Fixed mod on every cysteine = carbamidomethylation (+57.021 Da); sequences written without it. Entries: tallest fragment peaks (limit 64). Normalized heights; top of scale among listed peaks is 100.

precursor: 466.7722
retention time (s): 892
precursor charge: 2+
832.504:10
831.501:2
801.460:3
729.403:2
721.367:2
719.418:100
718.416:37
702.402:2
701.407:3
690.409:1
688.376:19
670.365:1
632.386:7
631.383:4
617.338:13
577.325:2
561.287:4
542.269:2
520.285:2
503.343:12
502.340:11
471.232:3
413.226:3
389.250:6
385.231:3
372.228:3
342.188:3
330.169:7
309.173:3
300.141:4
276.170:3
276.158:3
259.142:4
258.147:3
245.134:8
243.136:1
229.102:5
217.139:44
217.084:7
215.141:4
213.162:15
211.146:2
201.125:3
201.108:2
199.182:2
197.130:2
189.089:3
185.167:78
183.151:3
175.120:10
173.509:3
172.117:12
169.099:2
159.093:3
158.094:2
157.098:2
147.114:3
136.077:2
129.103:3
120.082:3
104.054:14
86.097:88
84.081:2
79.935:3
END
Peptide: ELITSLEK, probability 0.60 / none of these, probability 0.40
Annotation: {"y1": 147.114, "y2": 276.158, "y5": 577.325, "y6": 690.409, "b2": 243.136, "y1-H2O": 129.103, "y2-H2O": 258.147, "a2": 215.141, "imm(K-NH3)": 84.081, "imm(L/I)": 86.097}

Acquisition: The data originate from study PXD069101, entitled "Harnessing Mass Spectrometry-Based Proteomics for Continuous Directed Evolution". Organism(s): Saccharomyces cerevisiae. Freeze-dried yeast cells lysed in SDS buffer with heat and sonication, SP3 trypsin digestion; nanoflow C18 reversed-phase LC (26 min gradient) on Orbitrap Fusion, DDA, label-free (MaxQuant LFQ). Sample details: method: nano C18 LC, Orbitrap Fusion DDA, label-free. Enzymatic digestion was performed using trypsin. How were the ions fragmented? By HCD.